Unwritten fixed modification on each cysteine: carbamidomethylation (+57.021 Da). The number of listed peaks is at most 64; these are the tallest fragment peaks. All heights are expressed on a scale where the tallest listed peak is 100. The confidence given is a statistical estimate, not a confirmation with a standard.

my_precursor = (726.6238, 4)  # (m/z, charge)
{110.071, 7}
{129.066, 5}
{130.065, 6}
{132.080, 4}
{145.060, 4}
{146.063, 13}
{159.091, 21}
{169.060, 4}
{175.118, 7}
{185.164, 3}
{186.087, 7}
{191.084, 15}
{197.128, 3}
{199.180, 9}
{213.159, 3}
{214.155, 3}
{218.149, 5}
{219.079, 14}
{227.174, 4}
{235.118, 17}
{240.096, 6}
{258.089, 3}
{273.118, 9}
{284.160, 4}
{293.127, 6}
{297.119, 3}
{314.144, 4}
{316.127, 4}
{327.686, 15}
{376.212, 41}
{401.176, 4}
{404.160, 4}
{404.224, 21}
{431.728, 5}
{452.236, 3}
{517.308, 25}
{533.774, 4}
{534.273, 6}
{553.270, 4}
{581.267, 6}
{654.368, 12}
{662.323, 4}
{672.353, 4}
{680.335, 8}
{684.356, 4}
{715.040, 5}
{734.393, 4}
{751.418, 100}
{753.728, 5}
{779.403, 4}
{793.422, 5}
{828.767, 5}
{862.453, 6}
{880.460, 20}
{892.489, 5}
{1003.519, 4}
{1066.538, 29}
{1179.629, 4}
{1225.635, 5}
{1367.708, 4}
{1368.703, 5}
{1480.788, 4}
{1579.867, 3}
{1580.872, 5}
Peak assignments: y1 +R (175.118), y3 +TQ (404.224), y4 +I (517.308), y5 +H (654.368), y5 2+ (327.686), y6 +P (751.418), y6 2+ (376.212), y7 +E (880.460), y8 +W (1066.538), y8 2+ (533.774), y9 +L (1179.629), y11 +ST (1367.708), y11 2+ (684.356), y12 +L (1480.788), y13 +V (1579.867), y19 3+ (753.728), b2 +MS (219.079), b4 +GQ (404.160), y6-NH3 (734.393), y7-H2O (862.453), y7-H2O 2+ (431.728), b3-H2O (258.089), b18-H2O 2+ (1003.519), a2 (191.084), int(SG) (145.060), int(LV-CO) (185.164), int(GQ) (186.087), int(LV) (213.159), int(PH) (235.118), int(SGQ) (273.118), int(GQQ) (314.144), int(WE) (316.127), int(SGQQ) (401.176), Imm-H (110.071), Imm-W (159.091), y11 isotope (1368.703), y13 isotope (1580.872)
Proposed sequence: MSGQQLVEQSHVVLSTLWEPHITQR
Confidence: 0.99
Calculated monoisotopic mass: 2902.4760 Da
Error: -3.4 ppm
Share of listed intensity explained: 76%
Backbone bonds with an ion: 14 of 24
Protein: Bifunctional coenzyme A synthase (COASY, Q13057)
Protein's organism: Homo sapiens

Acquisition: Sample species: Homo sapiens. MS/MS fragmentation: HCD.